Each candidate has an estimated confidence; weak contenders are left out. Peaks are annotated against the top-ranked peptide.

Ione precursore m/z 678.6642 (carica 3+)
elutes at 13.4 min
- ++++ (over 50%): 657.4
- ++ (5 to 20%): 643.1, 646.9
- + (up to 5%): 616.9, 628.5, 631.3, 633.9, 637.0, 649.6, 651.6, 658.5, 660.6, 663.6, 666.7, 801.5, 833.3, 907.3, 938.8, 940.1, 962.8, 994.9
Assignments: nothing assigned
Possible identities: unidentified

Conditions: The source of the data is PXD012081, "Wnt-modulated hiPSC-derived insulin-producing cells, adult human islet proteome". Sample organism: Homo sapiens. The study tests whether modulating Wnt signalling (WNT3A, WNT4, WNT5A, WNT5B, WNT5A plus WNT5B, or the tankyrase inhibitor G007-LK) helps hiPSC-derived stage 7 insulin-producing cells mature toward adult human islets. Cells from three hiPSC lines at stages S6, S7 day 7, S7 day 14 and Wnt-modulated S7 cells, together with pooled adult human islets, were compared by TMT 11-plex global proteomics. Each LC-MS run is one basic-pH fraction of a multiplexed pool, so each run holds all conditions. Cells and islets lysed, FASP digestion, TMT 11-plex labelling, offline basic pH reversed-phase fractionation into 12 fractions; nanoLC (Accucore C18, 2.5 h gradient) on Orbitrap Fusion with multi-notch SPS-MS3 quantification. The sample: run type: fraction series; material: hiPSC-derived pancreatic endocrine cells and adult pancreatic islets (mixed in TMT pool); extract: basic pH reversed-phase peptide fraction. The protease used was trypsin. The instrument was Orbitrap Fusion, and the fragmentation method was CID. Low-resolution MS/MS; allow 0.5 m/z on fragment masses.